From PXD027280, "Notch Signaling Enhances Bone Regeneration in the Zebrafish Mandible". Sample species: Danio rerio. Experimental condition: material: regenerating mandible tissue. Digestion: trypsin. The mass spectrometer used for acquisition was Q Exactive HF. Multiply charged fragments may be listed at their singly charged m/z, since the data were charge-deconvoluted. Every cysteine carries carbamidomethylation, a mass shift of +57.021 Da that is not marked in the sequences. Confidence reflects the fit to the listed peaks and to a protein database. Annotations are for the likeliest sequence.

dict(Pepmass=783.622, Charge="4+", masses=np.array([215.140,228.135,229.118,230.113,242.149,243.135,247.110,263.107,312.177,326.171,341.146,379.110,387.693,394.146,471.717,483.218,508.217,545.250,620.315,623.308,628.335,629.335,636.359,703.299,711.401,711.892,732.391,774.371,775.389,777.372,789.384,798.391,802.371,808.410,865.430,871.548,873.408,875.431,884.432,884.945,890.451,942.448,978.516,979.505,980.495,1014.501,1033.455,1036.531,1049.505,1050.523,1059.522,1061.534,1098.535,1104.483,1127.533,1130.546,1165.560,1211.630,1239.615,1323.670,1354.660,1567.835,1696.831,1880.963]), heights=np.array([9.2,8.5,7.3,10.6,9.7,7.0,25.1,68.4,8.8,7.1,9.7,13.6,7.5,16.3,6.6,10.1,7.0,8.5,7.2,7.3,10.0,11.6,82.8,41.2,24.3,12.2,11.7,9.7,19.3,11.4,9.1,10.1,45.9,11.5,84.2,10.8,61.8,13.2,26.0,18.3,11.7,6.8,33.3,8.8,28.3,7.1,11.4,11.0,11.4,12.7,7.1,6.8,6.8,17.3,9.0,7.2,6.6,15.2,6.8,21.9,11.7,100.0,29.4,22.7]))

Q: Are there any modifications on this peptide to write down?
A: Affirmative: oxidation on M11.

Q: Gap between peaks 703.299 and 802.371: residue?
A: The spacing comes out at 99.072. That corresponds to valine (V), residue mass 99.068.

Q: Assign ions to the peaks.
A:
865.430 y(8)
636.359 y(5)
873.408 b(8)
802.371 b(7)
703.299 b(6)
978.516 y(9)
1696.831 y(15)
884.432 y(16)++
1880.963 y(17)
1104.483 b(10)
379.110 internal-CAM[Oxidation]
875.431 y(16)-H2O++
1354.660 y(12)
808.410 y(7)
777.372 y(21)+++
1033.455 b(9)
230.113 internal-TQ
798.391 y(14)++
242.149 internal-QL
774.371 a(7)
789.384 y(14)-H2O++
312.177 y(2)
228.135 internal-QV
229.118 internal-LD
620.315 y(11)++
1014.501 y(18)++
508.217 b(9)-H2O++
1239.615 y(11)
1165.560 y(21)++

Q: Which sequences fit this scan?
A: SSRDEQVACAM[Oxidation]LATQLDNFLGGDPVQHR (confident, 99%)

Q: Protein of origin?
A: Macrophage-capping protein (capgb, A0A8M9PW43), residues 85 to 112.

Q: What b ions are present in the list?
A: b6, b7, b8, b9 and b10.